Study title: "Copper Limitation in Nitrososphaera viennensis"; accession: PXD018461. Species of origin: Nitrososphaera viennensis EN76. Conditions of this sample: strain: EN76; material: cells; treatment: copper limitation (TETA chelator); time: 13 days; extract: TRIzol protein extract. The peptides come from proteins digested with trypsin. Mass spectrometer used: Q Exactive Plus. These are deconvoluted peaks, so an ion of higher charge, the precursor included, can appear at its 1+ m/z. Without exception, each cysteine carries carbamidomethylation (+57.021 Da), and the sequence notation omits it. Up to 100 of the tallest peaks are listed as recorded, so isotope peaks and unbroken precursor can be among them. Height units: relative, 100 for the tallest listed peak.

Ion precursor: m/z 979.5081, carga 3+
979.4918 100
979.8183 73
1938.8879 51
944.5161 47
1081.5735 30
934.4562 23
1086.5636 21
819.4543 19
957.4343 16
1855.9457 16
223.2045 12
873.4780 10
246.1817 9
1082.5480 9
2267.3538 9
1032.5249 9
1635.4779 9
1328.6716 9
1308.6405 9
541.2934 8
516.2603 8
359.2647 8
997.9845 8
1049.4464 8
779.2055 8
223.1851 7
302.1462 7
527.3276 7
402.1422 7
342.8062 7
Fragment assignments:
873.4780 y8
944.5161 y9
1081.5735 y10
541.2934 y10(2+)
516.2603 b4
302.1462 b5(2+)
1086.5636 b10
1328.6716 b12
1855.9457 b17
1032.5249 b19(2+)
1308.6405 y25-NH3(2+)
Peptide: FRPDSLIEGAIEVAEEVHAGLVREDGK
ID confidence: 90%
Modifications: none
Molecular formula: C128H206N36O43
Theoretical neutral mass: 2935.5039 Da
Precursor error: -0.5 ppm
Intensity explained: 31%
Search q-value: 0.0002
Order not fixed by the main ion series: F1-D4, L6-A10, I11-E12, V13-V17, G20-K27